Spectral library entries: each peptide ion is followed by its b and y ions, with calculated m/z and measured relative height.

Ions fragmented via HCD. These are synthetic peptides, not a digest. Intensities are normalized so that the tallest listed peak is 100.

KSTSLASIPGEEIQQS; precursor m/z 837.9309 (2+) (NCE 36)
106.050	12	y1
216.134	6	b2
234.108	45	y2
317.182	4	b3
362.167	21	y3
404.214	4	b4
475.251	6	y4
517.298	18	b5
588.335	29	b6
600.809	2	b12^2
657.351	24	b13^2
675.367	31	b7
788.451	100	b8
885.504	3	b9
887.411	64	y8
1000.495	3	y9
1071.568	6	b11
1087.527	3	y10
1200.611	20	b12
1313.695	4	b13

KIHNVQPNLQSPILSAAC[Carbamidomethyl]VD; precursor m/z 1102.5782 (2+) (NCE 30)
233.113	19	y2
242.186	6	b2
379.245	14	b3
393.144	48	y3
464.181	11	y4
493.288	10	b4
586.830	11	b10^2
592.357	40	b5
622.250	8	y6
630.346	28	b11^2
678.873	19	b12^2
720.415	100	b6
735.415	42	b13^2
791.957	22	b14^2
835.473	17	b15^2
870.991	15	b16^2
906.510	27	b17^2
931.511	17	b8
945.471	17	y9
986.525	13	b18^2
1032.503	8	y10
1044.595	27	b9
1172.653	62	b10
1259.686	57	b11
1356.738	7	b12
1469.822	25	b13
1484.741	8	y14
1582.906	23	b14

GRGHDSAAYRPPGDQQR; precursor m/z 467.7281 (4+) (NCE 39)
175.119	36	y1
204.609	71	b4^2
214.130	6	b2
262.122	100	b5^2
303.178	7	y2
305.638	60	b6^2
341.157	23	b7^2
350.672	6	y6^2
376.675	6	b8^2
399.199	27	y7^2
408.210	56	b4
431.236	58	y3
477.249	10	y8^2
523.237	17	b5
546.263	7	y4
558.781	36	y9^2
594.299	98	y10^2
603.284	14	y5
629.818	58	y11^2
673.334	58	y12^2
681.306	8	b7
700.337	22	y6
719.335	8	b14^2
730.847	17	y13^2
752.343	9	b8
797.390	82	y7
915.407	9	b9

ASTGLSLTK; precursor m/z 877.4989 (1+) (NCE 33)
147.113	19	y1
248.160	58	y2
317.146	26	b4
361.245	35	y3
448.277	100	y4
517.262	16	b6
561.361	13	y5
618.382	28	y6
719.430	27	y7

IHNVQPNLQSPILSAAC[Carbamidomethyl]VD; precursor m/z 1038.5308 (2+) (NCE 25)
233.113	12	y2
251.150	10	b2
365.193	12	b3
393.144	49	y3
464.181	16	y4
464.262	25	b4
535.218	11	y5
566.299	3	b10^2
592.320	100	b5
614.825	8	b11^2
622.250	28	y6
671.367	18	b12^2
727.909	25	b13^2
735.334	25	y7
771.425	19	b14^2
803.416	11	b7
806.944	31	b15^2
842.462	48	b16^2
916.500	31	b8
922.478	35	b17^2
945.471	45	y9
972.012	19	b18^2
1032.503	23	y10
1044.558	58	b9
1131.591	61	b10
1160.562	8	y11
1273.646	3	y12
1341.727	46	b12
1454.811	63	b13
1484.741	36	y14
1541.844	19	b14
1612.881	19	b15
1683.918	37	b16
1843.948	3	b17

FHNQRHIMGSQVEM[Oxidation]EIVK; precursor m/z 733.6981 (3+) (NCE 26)
147.113	43	y1
246.181	16	y2
285.135	49	b2
410.702	38	b6^2
467.244	70	b7^2
532.764	62	b8^2
561.275	16	b9^2
604.791	12	b10^2
635.343	11	y5
668.820	39	b11^2
718.354	42	b12^2
764.386	13	y6
782.875	33	b13^2
863.454	17	y7
900.958	12	y15^2
920.914	48	b15^2
957.980	100	y16^2
977.457	38	b16^2
991.513	19	y8
1026.991	13	b17^2
1135.566	17	y10
1266.607	36	y11

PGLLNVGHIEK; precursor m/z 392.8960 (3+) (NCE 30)
147.113	38	y1
155.081	66	b2
263.653	25	y4^2
268.166	79	b3
276.155	18	y2
292.164	16	y5^2
341.698	7	y6^2
381.250	30	b4
389.239	41	y3
394.724	20	b8^2
398.719	8	y7^2
451.266	1	b9^2
455.261	12	y8^2
495.293	53	b5
511.803	2	y9^2
515.788	2	b10^2
526.298	32	y4
540.314	11	y10^2
583.320	100	y5
594.361	1	b6
651.382	1	b7
682.388	38	y6
788.441	13	b8
796.431	60	y7
909.515	29	y8

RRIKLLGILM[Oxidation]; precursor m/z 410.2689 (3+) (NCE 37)
157.108	2	b2^2
166.053	100	y1
213.650	1	b3^2
277.698	4	b4^2
279.137	16	y2
313.210	2	b2
334.240	4	b5^2
390.782	7	b6^2
419.293	87	b7^2
426.294	4	b3
475.835	100	b8^2
532.377	19	b9^2
554.389	3	b4
667.473	3	b5
780.557	1	b6
837.578	14	b7
916.590	1	y8
950.662	3	b8

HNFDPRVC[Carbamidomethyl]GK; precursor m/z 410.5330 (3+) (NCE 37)
147.113	54	y1
204.134	23	y2
252.109	71	b2
310.171	25	y5^2
358.697	100	y6^2
364.165	15	y3
399.178	11	b3
463.233	9	y4
514.204	42	b4
619.334	11	y5
716.387	15	y6

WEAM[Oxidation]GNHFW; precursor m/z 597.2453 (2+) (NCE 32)
205.097	100	y1
316.129	36	b2
352.166	19	y2
489.224	22	y3
660.289	17	y5
807.324	15	y6
878.361	55	y7
1007.404	21	y8

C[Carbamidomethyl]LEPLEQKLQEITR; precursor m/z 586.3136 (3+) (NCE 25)
175.119	1	y1
274.122	19	b2
276.167	1	y2
380.222	1	y6^2
389.251	1	y3
403.165	18	b3
444.269	2	y7^2
508.298	3	y8^2
518.293	2	y4
556.294	1	b9^2
572.820	4	y9^2
613.301	1	b5
629.362	4	y10^2
646.352	4	y5
677.888	100	y11^2
742.409	45	y12^2
759.436	4	y6
798.951	4	y13^2
870.403	1	b7
887.531	1	y7
1015.589	1	y8
1144.632	1	y9